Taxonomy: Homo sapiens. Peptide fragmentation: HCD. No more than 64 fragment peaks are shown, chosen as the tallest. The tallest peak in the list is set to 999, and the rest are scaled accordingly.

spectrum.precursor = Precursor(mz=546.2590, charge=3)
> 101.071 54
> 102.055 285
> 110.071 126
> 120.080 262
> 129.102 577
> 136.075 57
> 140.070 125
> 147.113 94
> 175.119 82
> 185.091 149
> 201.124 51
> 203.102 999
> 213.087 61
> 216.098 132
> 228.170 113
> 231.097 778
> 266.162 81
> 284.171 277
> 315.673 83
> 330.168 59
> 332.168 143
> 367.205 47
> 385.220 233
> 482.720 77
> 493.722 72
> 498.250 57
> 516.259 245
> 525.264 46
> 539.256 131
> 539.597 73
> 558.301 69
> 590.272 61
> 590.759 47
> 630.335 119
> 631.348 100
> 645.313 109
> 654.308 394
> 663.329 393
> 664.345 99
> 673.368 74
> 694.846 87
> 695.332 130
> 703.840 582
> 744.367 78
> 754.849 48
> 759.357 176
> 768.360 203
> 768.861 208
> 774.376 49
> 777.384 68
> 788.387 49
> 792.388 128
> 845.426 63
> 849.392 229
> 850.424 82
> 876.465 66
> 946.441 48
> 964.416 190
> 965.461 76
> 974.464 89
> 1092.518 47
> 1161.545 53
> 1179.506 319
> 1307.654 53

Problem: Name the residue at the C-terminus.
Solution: Residue: lysine (K).

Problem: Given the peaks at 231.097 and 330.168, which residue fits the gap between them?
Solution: A gap of 99.071 fits valine (V), residue mass 99.068.

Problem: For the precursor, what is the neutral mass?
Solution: 1635.755 Da. Working: subtract the proton mass 1.00728 from the m/z, then multiply by 3.

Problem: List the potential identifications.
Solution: TEVKSQN[+0.9840]GEFMTHK
Confidence in the match: 0.99

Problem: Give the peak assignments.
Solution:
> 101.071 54 Imm-Q
> 102.055 285 Imm-E
> 110.071 126 Imm-H
> 120.080 262 Imm-F
> 129.102 577 y1-H2O
> 136.075 57 unassigned
> 140.070 125 unassigned
> 147.113 94 y1
> 175.119 82 unassigned
> 185.091 149 unassigned
> 201.124 51 unassigned
> 203.102 999 a2
> 213.087 61 b2-H2O
> 216.098 132 SQ internal
> 228.170 113 VK internal
> 231.097 778 b2
> 266.162 81 y2-H2O
> 284.171 277 y2
> 315.673 83 unassigned
> 330.168 59 b3
> 332.168 143 y5^2
> 367.205 47 y3-H2O
> 385.220 233 y3
> 482.720 77 y8^2
> 493.722 72 unassigned
> 498.250 57 y4-H2O
> 516.259 245 y4
> 525.264 46 unassigned
> 539.256 131 unassigned
> 539.597 73 unassigned
> 558.301 69 unassigned
> 590.272 61 unassigned
> 590.759 47 unassigned
> 630.335 119 unassigned
> 631.348 100 unassigned
> 645.313 109 y5-H2O
> 654.308 394 y11^2
> 663.329 393 y5
> 664.345 99 unassigned
> 673.368 74 unassigned
> 694.846 87 unassigned
> 695.332 130 y12-NH3^2
> 703.840 582 y12^2
> 744.367 78 unassigned
> 754.849 48 unassigned
> 759.357 176 y13-H2O^2
> 768.360 203 y13^2
> 768.861 208 y13^2 M+1
> 774.376 49 unassigned
> 777.384 68 unassigned
> 788.387 49 b7
> 792.388 128 unassigned
> 845.426 63 unassigned
> 849.392 229 y7
> 850.424 82 unassigned
> 876.465 66 unassigned
> 946.441 48 unassigned
> 964.416 190 y8
> 965.461 76 unassigned
> 974.464 89 unassigned
> 1092.518 47 unassigned
> 1161.545 53 unassigned
> 1179.506 319 y10
> 1307.654 53 unassigned

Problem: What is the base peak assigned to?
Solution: At m/z 203.102: a2, corresponding to the first 2 residues (TE), charge 1+, minus CO.

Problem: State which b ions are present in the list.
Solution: b2, b3 and b7.

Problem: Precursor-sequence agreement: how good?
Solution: A theoretical m/z of 546.2594 puts the error at -0.7 ppm.

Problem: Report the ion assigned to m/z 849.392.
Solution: The peak at m/z 849.392 is the ion y7, which here means the last 7 residues (GEFMTHK), charge 1+.